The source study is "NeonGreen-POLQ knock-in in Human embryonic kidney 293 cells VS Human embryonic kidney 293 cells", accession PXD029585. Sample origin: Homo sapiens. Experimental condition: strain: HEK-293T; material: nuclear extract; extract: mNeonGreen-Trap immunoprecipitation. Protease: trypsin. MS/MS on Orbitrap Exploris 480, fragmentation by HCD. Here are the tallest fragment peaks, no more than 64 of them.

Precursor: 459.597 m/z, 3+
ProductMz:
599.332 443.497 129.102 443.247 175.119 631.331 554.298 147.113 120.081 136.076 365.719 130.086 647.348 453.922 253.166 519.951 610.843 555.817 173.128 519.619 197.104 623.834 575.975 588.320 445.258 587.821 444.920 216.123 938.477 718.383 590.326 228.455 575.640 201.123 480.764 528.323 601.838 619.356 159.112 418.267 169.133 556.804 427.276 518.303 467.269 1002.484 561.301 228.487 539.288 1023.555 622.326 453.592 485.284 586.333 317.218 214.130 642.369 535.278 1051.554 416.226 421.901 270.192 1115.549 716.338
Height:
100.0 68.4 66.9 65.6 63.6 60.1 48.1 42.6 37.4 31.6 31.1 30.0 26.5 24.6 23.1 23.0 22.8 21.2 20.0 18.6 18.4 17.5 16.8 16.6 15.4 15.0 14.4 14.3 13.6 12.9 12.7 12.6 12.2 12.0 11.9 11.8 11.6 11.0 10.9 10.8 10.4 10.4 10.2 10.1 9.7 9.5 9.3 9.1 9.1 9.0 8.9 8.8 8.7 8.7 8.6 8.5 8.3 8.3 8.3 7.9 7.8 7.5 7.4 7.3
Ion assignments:
175.119,y1 +R
365.719,y6^2
480.764,y8^2 +TE
554.298,y9^2 +F
421.901,y10^3 +R
270.192,b2 +LR
518.303,b4 +FT
647.348,b5 +E
718.383,b6 +A
601.838,b10^2
427.276,y3-NH3
528.323,y4-NH3
642.369,y5-NH3
623.834,y10-NH3^2
253.166,b2-NH3
619.356,a5
453.592,p-H2O^3
453.922,p-NH3^3
485.284,internal NTLR
120.081,imm F
Suggested sequence: LRFTEANTLRR
Probability correct: 99%
Modified residues: none | Elemental formula: C59H101N21O17 | Species: Homo sapiens | Precursor neutral mass: 1375.769 Da | Order not fixed by the main ion series: N7-R10